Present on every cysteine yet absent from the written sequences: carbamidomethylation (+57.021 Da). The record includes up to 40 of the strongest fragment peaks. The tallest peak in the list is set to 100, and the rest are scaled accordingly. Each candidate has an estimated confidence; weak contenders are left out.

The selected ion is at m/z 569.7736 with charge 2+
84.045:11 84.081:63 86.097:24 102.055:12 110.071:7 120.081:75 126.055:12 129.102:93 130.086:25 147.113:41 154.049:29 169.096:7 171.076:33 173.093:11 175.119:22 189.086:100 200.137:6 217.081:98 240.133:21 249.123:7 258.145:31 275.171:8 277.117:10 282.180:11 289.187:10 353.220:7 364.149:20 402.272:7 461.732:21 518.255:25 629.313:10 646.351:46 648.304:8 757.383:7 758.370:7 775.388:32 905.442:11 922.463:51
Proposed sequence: SEFEKENQK (confident)
Elemental formula: C48H75N13O19
Monoisotopic mass: 1137.5302 Da
Precursor mass error: +2.1 ppm
Intensity explained: 78%
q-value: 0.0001
Neutral mass: 1137.533 Da
Assignments:
  84.045 immonium E-H2O
  84.081 immonium K-NH3
  102.055 immonium E
  120.081 immonium F
  129.102 y1-H2O
  130.086 y1-NH3
  147.113 y1
  189.086 a2
  217.081 b2
  249.123 int. EF-CO
  258.145 y2-NH3
  275.171 y2
  277.117 int. EF
  364.149 b3
  461.732 y7^2
  518.255 y4
  646.351 y5
  757.383 y6-H2O
  758.370 y6-NH3
  775.388 y6
  905.442 y7-NH3
  922.463 y7

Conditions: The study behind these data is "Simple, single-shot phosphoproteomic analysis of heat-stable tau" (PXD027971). The study's record names Macaca mulatta and Rattus norvegicus. Recorded for this sample: material: dorsolateral prefrontal cortex; time: 15.5 years of age; age group: young; extract: heat-stable fraction, total lysate (unenriched). Digestion: trypsin. Analysis was carried out on Q Exactive.